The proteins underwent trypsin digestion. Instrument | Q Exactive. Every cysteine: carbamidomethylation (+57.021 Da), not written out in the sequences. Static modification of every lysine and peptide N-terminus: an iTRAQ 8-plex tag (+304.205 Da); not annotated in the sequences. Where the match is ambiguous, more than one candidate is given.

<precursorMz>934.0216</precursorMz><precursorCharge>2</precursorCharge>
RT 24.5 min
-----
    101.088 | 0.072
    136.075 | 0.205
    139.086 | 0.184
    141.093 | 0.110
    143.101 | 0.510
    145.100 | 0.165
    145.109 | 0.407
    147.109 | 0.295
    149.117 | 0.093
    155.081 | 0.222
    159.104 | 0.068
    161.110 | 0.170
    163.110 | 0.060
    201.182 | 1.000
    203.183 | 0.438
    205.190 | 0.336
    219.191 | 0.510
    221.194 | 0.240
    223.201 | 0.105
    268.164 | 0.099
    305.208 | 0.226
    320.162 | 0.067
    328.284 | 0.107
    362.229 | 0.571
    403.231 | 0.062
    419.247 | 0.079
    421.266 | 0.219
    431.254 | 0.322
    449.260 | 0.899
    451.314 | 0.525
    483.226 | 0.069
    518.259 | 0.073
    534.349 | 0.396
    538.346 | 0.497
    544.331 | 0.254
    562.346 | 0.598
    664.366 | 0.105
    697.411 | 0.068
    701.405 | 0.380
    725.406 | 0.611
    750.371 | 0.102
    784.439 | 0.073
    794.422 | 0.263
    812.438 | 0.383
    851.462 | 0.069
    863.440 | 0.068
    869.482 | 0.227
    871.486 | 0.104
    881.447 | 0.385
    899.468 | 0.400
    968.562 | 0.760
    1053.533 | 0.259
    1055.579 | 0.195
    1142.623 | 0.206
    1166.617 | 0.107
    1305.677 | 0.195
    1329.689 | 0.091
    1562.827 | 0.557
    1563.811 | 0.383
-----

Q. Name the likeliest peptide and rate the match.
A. GSIYSSPGLYSK - firm

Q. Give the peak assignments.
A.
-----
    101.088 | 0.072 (none)
    136.075 | 0.205 (Imm-Y)
    139.086 | 0.184 (none)
    141.093 | 0.110 (none)
    143.101 | 0.510 (none)
    145.100 | 0.165 (none)
    145.109 | 0.407 (none)
    147.109 | 0.295 (none)
    149.117 | 0.093 (none)
    155.081 | 0.222 (int PG)
    159.104 | 0.068 (none)
    161.110 | 0.170 (none)
    163.110 | 0.060 (none)
    201.182 | 1.000 (none)
    203.183 | 0.438 (none)
    205.190 | 0.336 (none)
    219.191 | 0.510 (none)
    221.194 | 0.240 (none)
    223.201 | 0.105 (none)
    268.164 | 0.099 (int PGL)
    305.208 | 0.226 (intact tag)
    320.162 | 0.067 (none)
    328.284 | 0.107 (none)
    362.229 | 0.571 (b1)
    403.231 | 0.062 (none)
    419.247 | 0.079 (none)
    421.266 | 0.219 (a2)
    431.254 | 0.322 (b2-H2O)
    449.260 | 0.899 (b2)
    451.314 | 0.525 (y1)
    483.226 | 0.069 (none)
    518.259 | 0.073 (int PGLYS)
    534.349 | 0.396 (a3)
    538.346 | 0.497 (y2)
    544.331 | 0.254 (b3-H2O)
    562.346 | 0.598 (b3)
    664.366 | 0.105 (none)
    697.411 | 0.068 (a4)
    701.405 | 0.380 (y3)
    725.406 | 0.611 (b4)
    750.371 | 0.102 (none)
    784.439 | 0.073 (a5)
    794.422 | 0.263 (b5-H2O)
    812.438 | 0.383 (b5)
    851.462 | 0.069 (none)
    863.440 | 0.068 (none)
    869.482 | 0.227 (none)
    871.486 | 0.104 (none)
    881.447 | 0.385 (b6-H2O)
    899.468 | 0.400 (b6)
    968.562 | 0.760 (y6)
    1053.533 | 0.259 (b8)
    1055.579 | 0.195 (y7)
    1142.623 | 0.206 (y8)
    1166.617 | 0.107 (b9)
    1305.677 | 0.195 (y9)
    1329.689 | 0.091 (b10)
    1562.827 | 0.557 (none)
    1563.811 | 0.383 (none)
-----

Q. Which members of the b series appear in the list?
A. b1, b2, b3, b4, b5, b6, b8, b9 and b10.

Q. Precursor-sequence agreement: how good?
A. The computed m/z is 934.0247; the error is therefore -3.3 ppm.

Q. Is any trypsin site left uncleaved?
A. Count: 0.